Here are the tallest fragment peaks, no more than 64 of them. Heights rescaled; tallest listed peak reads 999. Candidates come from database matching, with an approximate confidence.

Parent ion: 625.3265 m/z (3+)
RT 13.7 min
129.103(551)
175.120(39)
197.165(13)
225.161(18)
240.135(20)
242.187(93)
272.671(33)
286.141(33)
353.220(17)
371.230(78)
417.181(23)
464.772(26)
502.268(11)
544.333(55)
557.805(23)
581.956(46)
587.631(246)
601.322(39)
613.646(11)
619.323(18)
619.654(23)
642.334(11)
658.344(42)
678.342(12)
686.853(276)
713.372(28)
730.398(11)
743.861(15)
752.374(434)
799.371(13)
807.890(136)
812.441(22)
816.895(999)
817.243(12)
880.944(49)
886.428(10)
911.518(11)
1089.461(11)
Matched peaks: 175.120 y1 | 544.333 y4 | 272.671 y4²⁺ | 730.398 y6 | 464.772 y8²⁺ | 557.805 y10²⁺ | 601.322 y11²⁺ | 658.344 y12²⁺ | 686.853 y13²⁺ | 752.374 y14²⁺ | 816.895 y15²⁺ | 880.944 y16²⁺ | 587.631 y16³⁺ | 242.187 b2 | 371.230 b3 | 502.268 b4 | 642.334 y5-NH3 | 713.372 y6-NH3 | 812.441 y7-NH3 | 911.518 y8-NH3 | 678.342 y13-NH3²⁺ | 743.861 y14-NH3²⁺ | 807.890 y15-H2O²⁺ | 225.161 b2-NH3 | 353.220 b3-H2O | 619.323 p-H2O³⁺ | 619.654 p-NH3³⁺ | 286.141 internal GEV
Proposed sequence: LKEMGNSGEVVADNVRR, confident
Modifications: none
Molecular formula: C76H132N26O27S
Precursor mass error: +5.4 ppm
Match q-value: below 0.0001
Protein match: TolQ protein (tolQ-2, Q726K8)
Taxon: Nitratidesulfovibrio vulgaris
Precursor neutral mass: 1872.958 Da
Residues whose order the peaks leave open: G8-E9, A12-D13, N14-R16

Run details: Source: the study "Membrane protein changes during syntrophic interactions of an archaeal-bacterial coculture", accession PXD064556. Organisms in this study: Nitratidesulfovibrio vulgaris str. Hildenborough and Methanococcus maripaludis S2. Digestion enzyme: trypsin. Instrument and fragmentation method: Orbitrap Exploris 480, HCD.